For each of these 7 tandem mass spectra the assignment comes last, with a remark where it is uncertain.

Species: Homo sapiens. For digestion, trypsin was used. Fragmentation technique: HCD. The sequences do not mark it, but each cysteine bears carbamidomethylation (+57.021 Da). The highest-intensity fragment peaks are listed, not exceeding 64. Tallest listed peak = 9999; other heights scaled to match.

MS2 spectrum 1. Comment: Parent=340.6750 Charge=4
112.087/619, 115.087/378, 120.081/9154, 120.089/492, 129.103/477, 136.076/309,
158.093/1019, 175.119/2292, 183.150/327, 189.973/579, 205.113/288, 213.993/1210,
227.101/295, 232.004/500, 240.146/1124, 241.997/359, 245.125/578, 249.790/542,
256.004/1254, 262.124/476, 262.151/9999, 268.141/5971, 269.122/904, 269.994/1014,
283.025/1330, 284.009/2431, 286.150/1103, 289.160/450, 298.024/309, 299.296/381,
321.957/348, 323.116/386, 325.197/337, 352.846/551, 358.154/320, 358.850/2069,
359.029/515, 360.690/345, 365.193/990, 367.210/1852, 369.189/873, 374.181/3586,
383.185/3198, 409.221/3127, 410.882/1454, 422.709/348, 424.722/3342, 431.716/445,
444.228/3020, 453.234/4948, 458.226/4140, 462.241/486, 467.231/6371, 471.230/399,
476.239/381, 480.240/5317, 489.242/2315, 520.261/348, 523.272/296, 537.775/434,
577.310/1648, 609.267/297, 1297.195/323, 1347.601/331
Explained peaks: y1 +R = 175.119 | y2 +S = 262.151 | y3 +F = 409.221 | y3++ = 205.113 | y5 +PA = 577.310 | y5++ = 289.160 | y6++ +R = 367.210 | y7++ +D = 424.722 | y8++ +E = 489.242 | y9++ +P = 537.775 | y9+++ = 358.850 | y10+++ +R = 410.882 | b2 +ER = 286.150 | b8++ = 476.239 | y1-NH3 = 158.093 | y2-NH3 = 245.125 | y4-H2O = 462.241 | y8-H2O++ = 480.240 | b2-H2O = 268.141 | b2-NH3 = 269.122 | b3-H2O = 365.193 | b5-H2O = 609.267 | b6-H2O++ = 383.185 | b7-H2O++ = 431.716 | b8-H2O++ = 467.231 | PE internal = 227.101 | RPA internal = 325.197 | DRP internal = 369.189 | immonium R-NH3 = 112.087 | immonium F = 120.081
Putative peptide: ERPEDRPAFSR
Confidence in the match: secure
Molecular formula: C57H90N20O19; Matched intensity: 67%

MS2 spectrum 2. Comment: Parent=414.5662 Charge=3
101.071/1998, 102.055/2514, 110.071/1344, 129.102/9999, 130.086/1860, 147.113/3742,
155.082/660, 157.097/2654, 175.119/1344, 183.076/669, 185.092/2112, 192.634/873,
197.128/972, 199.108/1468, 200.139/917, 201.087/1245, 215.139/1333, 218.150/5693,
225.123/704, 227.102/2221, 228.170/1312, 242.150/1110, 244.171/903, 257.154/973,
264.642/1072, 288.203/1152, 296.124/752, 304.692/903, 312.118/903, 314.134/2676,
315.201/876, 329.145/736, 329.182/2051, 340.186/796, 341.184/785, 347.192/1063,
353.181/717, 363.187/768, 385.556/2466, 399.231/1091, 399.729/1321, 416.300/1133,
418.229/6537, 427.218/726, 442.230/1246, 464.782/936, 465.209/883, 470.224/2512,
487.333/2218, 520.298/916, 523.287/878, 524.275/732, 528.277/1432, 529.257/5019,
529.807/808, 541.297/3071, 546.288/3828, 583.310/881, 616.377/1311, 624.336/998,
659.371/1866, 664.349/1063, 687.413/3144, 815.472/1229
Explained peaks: y1 +K = 147.113 | y2 +A = 218.150 | y3 +E = 347.192 | y4 +A = 418.229 | y5 +Q = 546.288 | y6 +L = 659.371 | b5 = 583.310 | y1-H2O = 129.102 | y1-NH3 = 130.086 | y2-H2O = 200.139 | y3-H2O = 329.182 | y5-H2O = 528.277 | y5-NH3 = 529.257 | y5-H2O++ = 264.642 | b3-NH3 = 340.186 | SPE-H2O internal = 296.124 | SPE internal = 314.134 | QAE internal = 329.145 | SPEL internal = 427.218 | KSPE internal = 442.230 | immonium Q = 101.071 | immonium E = 102.055
Putative peptide: (ac)-VKSPELQAEAK
Confidence in the match: probable
Molecular formula: C54H92N14O19; Matched intensity: 51%

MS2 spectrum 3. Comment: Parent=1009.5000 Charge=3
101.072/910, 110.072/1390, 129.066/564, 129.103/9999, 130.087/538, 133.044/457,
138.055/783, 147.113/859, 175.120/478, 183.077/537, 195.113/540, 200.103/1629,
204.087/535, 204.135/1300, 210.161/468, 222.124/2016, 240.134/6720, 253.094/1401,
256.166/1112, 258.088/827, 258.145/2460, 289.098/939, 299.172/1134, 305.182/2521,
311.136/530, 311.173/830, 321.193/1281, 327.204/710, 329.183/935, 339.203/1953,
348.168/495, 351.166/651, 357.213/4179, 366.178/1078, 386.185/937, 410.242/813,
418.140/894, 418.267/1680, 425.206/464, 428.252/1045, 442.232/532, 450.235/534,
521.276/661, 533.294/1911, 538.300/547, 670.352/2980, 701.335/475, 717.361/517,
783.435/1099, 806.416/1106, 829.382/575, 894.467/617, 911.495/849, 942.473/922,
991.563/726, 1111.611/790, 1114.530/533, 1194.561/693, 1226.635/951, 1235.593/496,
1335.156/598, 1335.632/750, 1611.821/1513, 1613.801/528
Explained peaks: y1 +K = 147.113 | y2 +G = 204.135 | y3 +T = 305.182 | y4 +I = 418.267 | y5 +D = 533.294 | y6 +H = 670.352 | y7 +I = 783.435 | y8 +Q = 911.495 | y10 +TV = 1111.611 | y11 +D = 1226.635 | y14 +PCK = 1611.821 | y14++ = 806.416 | y19++ = 1114.530 | y21++ +LE = 1235.593 | b2 +EK = 258.145 | b3 +V = 357.213 | b4 +A = 428.252 | y1-H2O = 129.103 | y1-NH3 = 130.087 | y8-NH3 = 894.467 | b2-H2O = 240.134 | b3-H2O = 339.203 | b4-H2O = 410.242 | b5-H2O = 538.300 | AQ internal = 200.103 | HD internal = 253.094 | QC internal = 289.098 | VAQ internal = 299.172 | TVQ-H2O internal = 311.173 | TVQ internal = 329.183 | IHD internal = 366.178 | PCK internal = 386.185 | CQE internal = 418.140 | AQLE internal = 442.232 | immonium Q = 101.072 | immonium H = 110.072 | immonium C(cam) = 133.044
Putative peptide: EKVAQLEAQCQEPCKDTVQIHDITGK via the M+1 peak
Confidence in the match: probable
Molecular formula: C126H209N37O45S2; Matched intensity: 76%

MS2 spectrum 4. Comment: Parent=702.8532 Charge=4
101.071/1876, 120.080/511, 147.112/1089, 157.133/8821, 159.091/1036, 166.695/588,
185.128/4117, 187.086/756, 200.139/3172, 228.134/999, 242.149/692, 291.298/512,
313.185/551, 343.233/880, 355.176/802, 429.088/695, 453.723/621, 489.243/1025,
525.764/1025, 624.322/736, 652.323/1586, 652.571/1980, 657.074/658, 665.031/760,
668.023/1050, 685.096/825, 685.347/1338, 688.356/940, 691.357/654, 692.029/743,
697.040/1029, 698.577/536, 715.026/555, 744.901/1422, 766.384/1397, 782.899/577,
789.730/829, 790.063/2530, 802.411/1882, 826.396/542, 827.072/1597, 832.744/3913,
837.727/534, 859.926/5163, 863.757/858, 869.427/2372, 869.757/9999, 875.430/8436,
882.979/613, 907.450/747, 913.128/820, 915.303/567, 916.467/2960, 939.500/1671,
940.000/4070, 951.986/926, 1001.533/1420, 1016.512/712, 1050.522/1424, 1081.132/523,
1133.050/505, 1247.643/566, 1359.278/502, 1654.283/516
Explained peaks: y1 +K = 147.112 | y11 = 1247.643 | y11++ = 624.322 | y12++ +Q = 688.356 | y13++ +L = 744.901 | y14++ +D = 802.411 | y15++ +D = 859.926 | y16++ +L = 916.467 | y17++ +A = 951.986 | y21+++ = 789.730 | y22+++ +E = 832.744 | y23+++ +Q = 875.430 | y24+++ +L = 913.128 | y24++++ = 685.096 | b2 +AL = 185.128 | b3 +Q = 313.185 | b8++ = 453.723 | b9++ +A = 489.243 | y9-H2O = 1001.533 | a2 = 157.133 | QV-CO internal = 200.139 | QV internal = 228.134 | LQ internal = 242.149 | immonium Q = 101.071 | y24++++ isotope = 685.347
Putative peptide: ALQEAHQQALDDLQVEEDKVNSLSK
Confidence in the match: favoured
Lower-ranked matches: ALQEAHQQALDDLQAEEDKVNTLTK [outside chance]

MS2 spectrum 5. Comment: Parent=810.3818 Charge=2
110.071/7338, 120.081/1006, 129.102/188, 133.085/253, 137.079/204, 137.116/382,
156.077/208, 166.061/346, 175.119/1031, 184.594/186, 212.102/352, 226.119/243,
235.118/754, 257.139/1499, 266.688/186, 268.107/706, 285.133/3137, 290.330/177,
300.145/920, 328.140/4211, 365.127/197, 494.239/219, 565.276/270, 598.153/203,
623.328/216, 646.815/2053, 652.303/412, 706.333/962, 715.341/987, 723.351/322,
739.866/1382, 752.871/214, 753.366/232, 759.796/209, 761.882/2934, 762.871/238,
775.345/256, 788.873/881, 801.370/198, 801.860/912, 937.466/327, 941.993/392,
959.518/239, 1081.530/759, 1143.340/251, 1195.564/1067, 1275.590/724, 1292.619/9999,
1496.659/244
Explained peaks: y1 +R = 175.119 | y4 +GFD = 494.239 | y5 +A = 565.276 | y6 +S = 652.303 | y7 +A = 723.351 | y9 +TL = 937.466 | y11 +GS = 1081.530 | y12 +N = 1195.564 | y13 +P = 1292.619 | y13++ = 646.815 | y14++ +H = 715.341 | b2 +(carb)-FH = 328.140 | y13-NH3 = 1275.590 | y14-H2O++ = 706.333 | a2 = 300.145 | precursor-H2O++ = 801.370 | precursor-NH3++ = 801.860 | PN internal = 212.102 | HP internal = 235.118 | immonium H = 110.071 | immonium F = 120.081
Putative peptide: (carb)-FHPNGSTLASAGFDR
Confidence in the match: secure
Molecular formula: C70H102N22O23; Matched intensity: 69%

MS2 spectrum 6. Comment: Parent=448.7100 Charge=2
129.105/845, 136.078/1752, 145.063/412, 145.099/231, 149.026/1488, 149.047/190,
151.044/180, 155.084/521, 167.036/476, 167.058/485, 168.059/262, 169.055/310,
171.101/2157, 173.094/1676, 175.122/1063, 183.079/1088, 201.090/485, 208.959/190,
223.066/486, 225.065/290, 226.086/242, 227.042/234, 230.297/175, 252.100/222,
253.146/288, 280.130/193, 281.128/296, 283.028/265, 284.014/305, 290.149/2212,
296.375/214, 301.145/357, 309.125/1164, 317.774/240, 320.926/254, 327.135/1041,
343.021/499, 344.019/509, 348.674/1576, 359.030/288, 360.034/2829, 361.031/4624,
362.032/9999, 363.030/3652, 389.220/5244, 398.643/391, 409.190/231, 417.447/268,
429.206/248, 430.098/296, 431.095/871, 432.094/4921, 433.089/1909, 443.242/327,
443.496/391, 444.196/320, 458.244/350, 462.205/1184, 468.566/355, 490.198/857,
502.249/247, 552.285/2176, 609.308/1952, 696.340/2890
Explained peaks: y1 +R = 175.122 | y2 +D = 290.149 | y3 +V = 389.220 | y4 +Y = 552.285 | y5 +G = 609.308 | y6 +S = 696.340 | y6++ = 348.674 | b2 +EA = 201.090 | b2-H2O = 183.079 | b4-H2O = 327.135 | b5-H2O = 490.198 | a2 = 173.094 | immonium Y = 136.078
Putative peptide: EASGYVDR
Confidence in the match: secure
Molecular formula: C37H57N11O15; Matched intensity: 33%

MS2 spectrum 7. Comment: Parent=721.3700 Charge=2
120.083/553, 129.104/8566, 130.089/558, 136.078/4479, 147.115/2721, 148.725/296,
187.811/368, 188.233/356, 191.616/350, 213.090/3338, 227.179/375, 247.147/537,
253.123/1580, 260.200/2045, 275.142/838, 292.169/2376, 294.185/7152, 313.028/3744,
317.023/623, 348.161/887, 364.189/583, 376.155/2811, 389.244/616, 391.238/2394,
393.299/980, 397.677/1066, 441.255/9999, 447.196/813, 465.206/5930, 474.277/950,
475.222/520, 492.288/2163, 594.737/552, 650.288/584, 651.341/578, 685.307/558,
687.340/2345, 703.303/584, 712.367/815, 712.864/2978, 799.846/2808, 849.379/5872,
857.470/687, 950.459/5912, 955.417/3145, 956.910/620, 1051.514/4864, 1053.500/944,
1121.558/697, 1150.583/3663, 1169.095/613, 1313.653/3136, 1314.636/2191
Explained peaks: y1 +K = 147.115 | y2 +L = 260.200 | y3 +Q(deam) = 389.244 | y5 +FD = 651.341 | y8 +PSD = 950.459 | y9 +T = 1051.514 | y10 +V = 1150.583 | y11 +Y = 1313.653 | b2 +KY = 292.169 | b3 +V = 391.238 | b4 +T = 492.288 | b9 = 1053.500 | y1-H2O = 129.104 | y1-NH3 = 130.089 | b2-NH3 = 275.142 | b4-H2O = 474.277 | precursor-H2O++ = 712.367 | precursor-NH3++ = 712.864 | YVT internal = 364.189 | PSDF internal = 447.196 | immonium F = 120.083 | immonium Y = 136.078
Putative peptide: KYVTPSDFDQ(deam)LK
Confidence in the match: secure
Molecular formula: C66H100N14O22; Matched intensity: 46%